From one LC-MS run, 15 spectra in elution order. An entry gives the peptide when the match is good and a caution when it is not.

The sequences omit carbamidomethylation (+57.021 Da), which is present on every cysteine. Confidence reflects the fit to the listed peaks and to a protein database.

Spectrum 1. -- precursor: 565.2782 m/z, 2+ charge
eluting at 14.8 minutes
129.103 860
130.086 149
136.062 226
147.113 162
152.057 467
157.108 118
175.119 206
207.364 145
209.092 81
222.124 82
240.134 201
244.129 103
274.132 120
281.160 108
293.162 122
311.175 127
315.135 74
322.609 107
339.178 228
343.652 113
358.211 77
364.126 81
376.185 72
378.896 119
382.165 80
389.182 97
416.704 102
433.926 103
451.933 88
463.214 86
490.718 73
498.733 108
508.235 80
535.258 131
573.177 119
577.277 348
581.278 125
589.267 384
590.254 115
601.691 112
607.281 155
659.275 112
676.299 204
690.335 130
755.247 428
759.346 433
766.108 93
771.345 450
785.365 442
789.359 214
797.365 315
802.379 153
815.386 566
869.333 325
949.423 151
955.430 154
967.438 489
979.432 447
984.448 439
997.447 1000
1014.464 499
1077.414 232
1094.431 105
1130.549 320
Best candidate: (pyro)-QKAEADKNDK
Estimated confidence: likely
Measured neutral mass: 1128.542 Da
Interpreted peaks:
  147.11 y1
  376.19 y3
  690.34 y6
  240.13 b2
  311.18 b3
  129.10 y1-H2O
  130.09 y1-NH3
  244.13 y2-H2O
  222.12 b2-H2O
  293.16 b3-H2O

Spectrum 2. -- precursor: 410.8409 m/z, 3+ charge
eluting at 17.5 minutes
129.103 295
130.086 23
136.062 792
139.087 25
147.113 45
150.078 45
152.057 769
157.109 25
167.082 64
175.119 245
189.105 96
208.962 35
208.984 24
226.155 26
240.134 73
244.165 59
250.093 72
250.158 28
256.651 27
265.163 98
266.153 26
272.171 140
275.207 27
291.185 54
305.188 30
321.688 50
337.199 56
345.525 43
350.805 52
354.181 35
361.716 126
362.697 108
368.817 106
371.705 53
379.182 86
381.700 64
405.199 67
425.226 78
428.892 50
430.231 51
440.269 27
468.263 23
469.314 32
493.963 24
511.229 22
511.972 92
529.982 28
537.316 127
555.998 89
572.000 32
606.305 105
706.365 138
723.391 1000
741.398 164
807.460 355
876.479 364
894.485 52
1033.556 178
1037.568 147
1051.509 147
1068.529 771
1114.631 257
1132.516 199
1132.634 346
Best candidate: not identified
Measured neutral mass: 1229.501 Da

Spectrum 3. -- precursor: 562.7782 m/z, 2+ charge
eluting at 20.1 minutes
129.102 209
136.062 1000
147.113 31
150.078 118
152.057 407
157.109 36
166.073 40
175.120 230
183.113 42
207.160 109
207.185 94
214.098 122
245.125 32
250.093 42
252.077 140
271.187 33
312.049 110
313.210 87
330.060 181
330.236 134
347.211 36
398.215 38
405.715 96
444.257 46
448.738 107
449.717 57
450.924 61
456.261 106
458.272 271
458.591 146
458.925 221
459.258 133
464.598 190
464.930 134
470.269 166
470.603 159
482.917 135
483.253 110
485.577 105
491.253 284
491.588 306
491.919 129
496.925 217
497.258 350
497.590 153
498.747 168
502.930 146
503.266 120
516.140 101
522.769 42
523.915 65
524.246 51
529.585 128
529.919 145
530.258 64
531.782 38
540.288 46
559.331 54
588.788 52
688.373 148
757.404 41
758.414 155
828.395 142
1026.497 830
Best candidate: no confident match
Measured neutral mass: 1123.542 Da

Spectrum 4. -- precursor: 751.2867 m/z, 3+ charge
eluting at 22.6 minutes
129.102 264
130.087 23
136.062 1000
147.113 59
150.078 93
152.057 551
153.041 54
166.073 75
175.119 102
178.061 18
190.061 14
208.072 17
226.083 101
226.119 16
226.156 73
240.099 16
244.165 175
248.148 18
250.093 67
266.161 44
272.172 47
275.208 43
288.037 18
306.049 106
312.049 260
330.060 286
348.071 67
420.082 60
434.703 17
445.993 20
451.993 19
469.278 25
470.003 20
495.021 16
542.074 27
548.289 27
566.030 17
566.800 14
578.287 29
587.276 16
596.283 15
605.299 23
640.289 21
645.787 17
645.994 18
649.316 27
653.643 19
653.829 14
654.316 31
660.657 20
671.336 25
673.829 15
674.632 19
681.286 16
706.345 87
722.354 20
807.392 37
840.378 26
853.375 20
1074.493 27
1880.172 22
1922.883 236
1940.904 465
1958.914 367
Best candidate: unassigned
Measured neutral mass: 2250.838 Da

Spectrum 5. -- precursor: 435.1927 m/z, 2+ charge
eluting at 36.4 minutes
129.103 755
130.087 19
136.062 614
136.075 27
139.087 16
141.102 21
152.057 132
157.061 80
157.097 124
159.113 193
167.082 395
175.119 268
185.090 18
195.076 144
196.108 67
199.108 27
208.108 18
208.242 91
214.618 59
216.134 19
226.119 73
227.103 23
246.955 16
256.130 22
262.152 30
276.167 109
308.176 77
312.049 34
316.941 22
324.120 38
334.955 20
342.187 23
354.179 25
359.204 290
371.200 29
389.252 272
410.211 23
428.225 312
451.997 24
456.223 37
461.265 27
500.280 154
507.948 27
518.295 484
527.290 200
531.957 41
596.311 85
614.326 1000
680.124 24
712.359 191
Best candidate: SS(ph)PELTR
Estimated confidence: possible
Other candidates: S(ph)SPELTR (unlikely)
Protein: Serine/arginine repetitive matrix protein 2 (Srrm2, Q8BTI8) | Measured neutral mass: 868.371 Da
Interpreted peaks under the best match:
  175.12 y1
  276.17 y2
  389.25 y3
  518.30 y4
  308.18 y5 2+
  500.28 y4-H2O
  157.06 b2-H3PO4

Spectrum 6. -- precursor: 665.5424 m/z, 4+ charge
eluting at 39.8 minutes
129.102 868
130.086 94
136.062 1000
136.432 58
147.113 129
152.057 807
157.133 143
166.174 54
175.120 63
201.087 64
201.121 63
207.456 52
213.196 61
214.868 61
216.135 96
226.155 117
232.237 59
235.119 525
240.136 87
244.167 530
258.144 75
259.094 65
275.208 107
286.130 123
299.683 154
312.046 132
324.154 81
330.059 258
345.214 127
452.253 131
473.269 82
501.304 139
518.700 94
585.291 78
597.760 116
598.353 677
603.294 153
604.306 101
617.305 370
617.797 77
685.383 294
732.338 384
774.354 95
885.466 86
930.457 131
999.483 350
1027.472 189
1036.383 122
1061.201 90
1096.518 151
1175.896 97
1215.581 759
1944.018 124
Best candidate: no reliable match
Measured neutral mass: 2658.140 Da

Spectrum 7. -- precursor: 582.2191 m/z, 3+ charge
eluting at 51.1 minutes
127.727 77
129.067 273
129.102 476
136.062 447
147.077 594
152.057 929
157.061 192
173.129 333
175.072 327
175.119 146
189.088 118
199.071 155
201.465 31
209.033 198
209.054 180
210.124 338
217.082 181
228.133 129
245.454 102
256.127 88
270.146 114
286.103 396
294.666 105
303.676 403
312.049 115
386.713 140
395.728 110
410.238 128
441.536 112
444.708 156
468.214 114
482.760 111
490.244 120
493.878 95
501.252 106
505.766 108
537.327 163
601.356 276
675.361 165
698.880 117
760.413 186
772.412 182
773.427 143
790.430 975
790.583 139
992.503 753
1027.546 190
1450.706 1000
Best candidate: no confident match
Measured neutral mass: 1743.635 Da

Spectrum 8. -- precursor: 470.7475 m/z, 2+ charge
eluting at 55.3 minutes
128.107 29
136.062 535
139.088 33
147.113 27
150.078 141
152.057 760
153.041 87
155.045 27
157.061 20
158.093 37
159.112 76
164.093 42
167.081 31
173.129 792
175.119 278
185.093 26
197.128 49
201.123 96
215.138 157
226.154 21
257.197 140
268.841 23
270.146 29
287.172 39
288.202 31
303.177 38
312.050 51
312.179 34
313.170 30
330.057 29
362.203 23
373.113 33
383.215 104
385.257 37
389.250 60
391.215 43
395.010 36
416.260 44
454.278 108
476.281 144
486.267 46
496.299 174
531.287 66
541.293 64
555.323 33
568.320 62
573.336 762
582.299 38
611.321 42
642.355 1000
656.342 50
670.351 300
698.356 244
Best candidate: ELSDIAHR
Estimated confidence: probable
Measured neutral mass: 939.480 Da | Stretches of unproven order: E1-L2
Interpreted peaks:
  175.12 y1
  312.18 y2
  383.22 y3
  496.30 y4
  611.32 y5
  698.36 y6
  158.09 y1-NH3
  215.14 a2

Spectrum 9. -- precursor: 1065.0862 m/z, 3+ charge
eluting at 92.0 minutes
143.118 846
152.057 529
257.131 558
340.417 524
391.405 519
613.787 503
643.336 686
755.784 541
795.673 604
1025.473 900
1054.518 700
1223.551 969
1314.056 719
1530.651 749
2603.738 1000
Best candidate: GLMAGGRPEGQYS(ph)EDEDT(ph)DTEEYREAK
Estimated confidence: possible
Other candidates: GLMAGGRPEGQYS(ph)EDEDTDT(ph)EEYREAK (unlikely); GLMAGGRPEGQY(ph)SEDEDT(ph)DTEEYREAK (unlikely)
Measured neutral mass: 3192.237 Da
Interpreted peaks under the best match:
  1025.47 y8
  643.34 b7
  1054.52 b11
  1223.55 y10-H3PO4
  1530.65 b15-H3PO4
  143.12 a2

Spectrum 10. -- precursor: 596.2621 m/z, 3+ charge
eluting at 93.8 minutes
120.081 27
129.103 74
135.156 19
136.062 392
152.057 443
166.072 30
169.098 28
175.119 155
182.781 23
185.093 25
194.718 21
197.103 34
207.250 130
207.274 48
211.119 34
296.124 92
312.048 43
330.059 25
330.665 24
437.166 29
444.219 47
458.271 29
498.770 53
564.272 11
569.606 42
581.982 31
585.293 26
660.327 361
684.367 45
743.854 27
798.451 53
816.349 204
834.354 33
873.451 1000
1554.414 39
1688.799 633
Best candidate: ARTDS(ph)TSDGRPAWMR
Estimated confidence: possible
Other candidates: ARTDSTS(ph)DGRPAWMR (unlikely); ARTDST(ph)SDGRPAWMR (unlikely)
Measured neutral mass: 1785.764 Da
Interpreted peaks under the best match:
  175.12 y1
  660.33 y5
  330.67 y5 2+
  873.45 y7
  444.22 b4
  211.12 b2-NH3
  816.35 b8-H3PO4
  169.10 internal-PA

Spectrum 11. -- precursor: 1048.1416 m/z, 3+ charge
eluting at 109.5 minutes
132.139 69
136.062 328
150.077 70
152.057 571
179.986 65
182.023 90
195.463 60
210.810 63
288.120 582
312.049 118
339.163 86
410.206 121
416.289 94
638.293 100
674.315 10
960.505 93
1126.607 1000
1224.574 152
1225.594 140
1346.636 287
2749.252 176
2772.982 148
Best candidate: unassigned
Measured neutral mass: 3141.403 Da

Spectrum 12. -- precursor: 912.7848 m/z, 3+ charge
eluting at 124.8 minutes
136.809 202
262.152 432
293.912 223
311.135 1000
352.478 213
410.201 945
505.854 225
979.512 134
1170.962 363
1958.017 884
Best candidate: (pyro)-QAQVVGDPPGSPS(ph)PVQRPTTLALDSR
Estimated confidence: unlikely
Other candidates: (pyro)-QAQVVGDPPGS(ph)PSPVQRPTTLALDSR (unlikely); (pyro)-QAQVVGDPPGSPSPVQRPTT(ph)LALDSR (unlikely)
Measured neutral mass: 2735.333 Da
Interpreted peaks under the best match:
  262.15 y2
  311.14 b3
  410.20 b4
  1958.02 y19-H3PO4
  979.51 y19-H3PO4 2+

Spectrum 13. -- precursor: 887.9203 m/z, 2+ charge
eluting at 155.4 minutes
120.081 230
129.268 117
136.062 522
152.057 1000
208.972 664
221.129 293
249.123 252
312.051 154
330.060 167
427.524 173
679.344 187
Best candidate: TFVQENVYDEFVER
Estimated confidence: possible
Measured neutral mass: 1773.826 Da
Interpreted peaks:
  679.34 y5
  249.12 b2
  221.13 a2
  120.08 Imm-F

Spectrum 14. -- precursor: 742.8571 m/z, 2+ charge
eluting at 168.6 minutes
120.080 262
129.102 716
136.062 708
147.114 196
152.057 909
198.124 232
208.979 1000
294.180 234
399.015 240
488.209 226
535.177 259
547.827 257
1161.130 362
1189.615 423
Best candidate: KS(ph)PNELVDDLFK
Estimated confidence: probable
Protein: NSFL1 cofactor p47 (Nsfl1c, Q9CZ44) | Measured neutral mass: 1483.700 Da | Stretches of unproven order: K1-S2, P3-L10
Interpreted peaks:
  147.11 y1
  294.18 y2
  1189.62 y10
  129.10 y1-H2O
  198.12 b2-H3PO4
  120.08 Imm-F

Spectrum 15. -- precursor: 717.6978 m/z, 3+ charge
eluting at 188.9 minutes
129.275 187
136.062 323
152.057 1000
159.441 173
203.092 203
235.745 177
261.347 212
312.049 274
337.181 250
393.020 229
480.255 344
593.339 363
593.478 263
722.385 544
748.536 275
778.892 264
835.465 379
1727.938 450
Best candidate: EAIKGAGTDEACLIEIFASR
Estimated confidence: possible
Measured neutral mass: 2150.072 Da
Interpreted peaks:
  480.26 y4
  593.34 y5
  722.39 y6
  835.47 y7

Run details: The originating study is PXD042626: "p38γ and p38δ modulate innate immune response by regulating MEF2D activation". The sample was sourced from Mus musculus. The study asks which substrates the alternative p38 kinases p38γ and p38δ phosphorylate in LPS-stimulated macrophages, using mice expressing kinase-inactive p38γ and lacking p38δ (KIKO), double knockout mice and wild type. Peritoneal macrophages, unstimulated or LPS-stimulated, were compared by phosphoproteomics in triplicate. Peritoneal macrophage lysate (0.5 mg) reduced with TCEP, alkylated with chloroacetamide, trypsin digested; TiO2 phosphopeptide enrichment, HLB desalting; nano reversed-phase LC 240-min gradient, Q Exactive, top-12 data-dependent HCD; PEAKS search. The digestion used trypsin. The measurements were made on Q Exactive HF.